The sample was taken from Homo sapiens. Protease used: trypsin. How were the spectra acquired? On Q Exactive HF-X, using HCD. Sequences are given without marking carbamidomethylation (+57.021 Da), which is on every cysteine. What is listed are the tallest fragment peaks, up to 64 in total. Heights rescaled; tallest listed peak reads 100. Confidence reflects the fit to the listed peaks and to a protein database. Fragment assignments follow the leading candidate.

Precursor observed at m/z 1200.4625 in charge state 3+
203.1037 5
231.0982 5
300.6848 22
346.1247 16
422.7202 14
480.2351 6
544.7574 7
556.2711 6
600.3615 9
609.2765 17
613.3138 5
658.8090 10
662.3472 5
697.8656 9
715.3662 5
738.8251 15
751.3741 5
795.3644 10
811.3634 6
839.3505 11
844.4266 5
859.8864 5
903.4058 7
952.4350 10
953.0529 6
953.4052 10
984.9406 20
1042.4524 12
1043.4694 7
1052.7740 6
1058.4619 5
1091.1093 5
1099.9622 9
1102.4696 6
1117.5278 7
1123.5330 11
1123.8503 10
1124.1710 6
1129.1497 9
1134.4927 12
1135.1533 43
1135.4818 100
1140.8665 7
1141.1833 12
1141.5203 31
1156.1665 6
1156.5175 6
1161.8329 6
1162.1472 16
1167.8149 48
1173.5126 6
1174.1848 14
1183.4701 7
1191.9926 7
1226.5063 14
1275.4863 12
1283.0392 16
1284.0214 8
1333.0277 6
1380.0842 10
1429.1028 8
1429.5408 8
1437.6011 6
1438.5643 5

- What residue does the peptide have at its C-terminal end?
  Arginine, written R.

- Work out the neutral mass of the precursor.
  From (m/z − 1.00728) × 3 we get 3598.366 Da.

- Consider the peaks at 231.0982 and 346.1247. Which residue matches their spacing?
  Observed difference: 115.0265. Matching residue: aspartate (D). Residue mass: 115.0269.

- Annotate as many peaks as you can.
  600.3615 (y4), 300.6848 (y4++), 844.4266 (y6), 422.7202 (y6++), 480.2351 (y7++), 544.7574 (y8++), 609.2765 (y9++), 658.8090 (y10++), 738.8251 (y11++), 795.3644 (y12++), 859.8864 (y13++), 903.4058 (y14++), 984.9406 (y15++), 1042.4524 (y16++), 1099.9622 (y17++), 1183.4701 (y18++), 231.0982 (b2), 346.1247 (b3), 839.3505 (b8), 952.4350 (b9), 1191.9926 (y19-H3PO4++), 1275.4863 (y20-H3PO4++), 203.1037 (a2), 811.3634 (a8), 1167.8149 (parent-H3PO4+++)

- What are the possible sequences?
  TEDLADGHLS(ph)DS(ph)DDYSELCVEEDEDQR(+6)ER(+6) (confidence 99%)

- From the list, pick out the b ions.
  b2, b3, b8 and b9.